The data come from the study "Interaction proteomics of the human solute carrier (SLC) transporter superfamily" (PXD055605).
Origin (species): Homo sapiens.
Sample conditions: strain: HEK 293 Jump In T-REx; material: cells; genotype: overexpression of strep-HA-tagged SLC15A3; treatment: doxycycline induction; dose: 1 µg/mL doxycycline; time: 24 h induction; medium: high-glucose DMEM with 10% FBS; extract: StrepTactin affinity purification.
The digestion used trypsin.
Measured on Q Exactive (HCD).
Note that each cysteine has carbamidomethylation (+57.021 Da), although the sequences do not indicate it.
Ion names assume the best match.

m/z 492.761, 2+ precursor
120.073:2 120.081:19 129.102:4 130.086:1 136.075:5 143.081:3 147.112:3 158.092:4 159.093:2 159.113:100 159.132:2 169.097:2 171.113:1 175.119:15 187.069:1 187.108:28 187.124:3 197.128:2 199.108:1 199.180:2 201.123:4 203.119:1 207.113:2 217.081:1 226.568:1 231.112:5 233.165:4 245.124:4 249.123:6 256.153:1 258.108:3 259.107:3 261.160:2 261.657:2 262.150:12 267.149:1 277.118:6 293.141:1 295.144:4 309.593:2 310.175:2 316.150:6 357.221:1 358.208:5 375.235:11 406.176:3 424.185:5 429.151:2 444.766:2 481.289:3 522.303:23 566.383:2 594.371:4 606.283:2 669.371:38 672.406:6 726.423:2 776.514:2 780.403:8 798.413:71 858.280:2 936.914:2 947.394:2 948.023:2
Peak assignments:
- y1 +R, 175.119
- y2 +S, 262.150
- y3 +L, 375.235
- y4 +F, 522.303
- y4++, 261.657
- y5 +F, 669.371
- y6 +E, 798.413
- b2 +SV, 187.108
- b3 +E, 316.150
- y1-NH3, 158.092
- y2-NH3, 245.124
- y3-H2O, 357.221
- y3-NH3, 358.208
- y6-H2O, 780.403
- b2-H2O, 169.097
- a2, 159.113
- internal LS, 201.123
- internal FL-CO, 233.165
- internal EF-CO, 249.123
- internal EF-H2O, 259.107
- internal FL, 261.160
- internal FF-CO, 267.149
- internal EF, 277.118
- internal FF, 295.144
- internal EFF-H2O, 406.176
- internal EFF, 424.185
- Imm-F, 120.081
Match: SVEFFLSR, probability 99%
Modified residues: none
Bonds covered: 6 of 7
From protein: Alpha-2C adrenergic receptor (ADRA2C, P18825)
Location: 352-359
Taxon: Homo sapiens
Neutral mass: 983.507 Da
Order taken from the database: S1-V2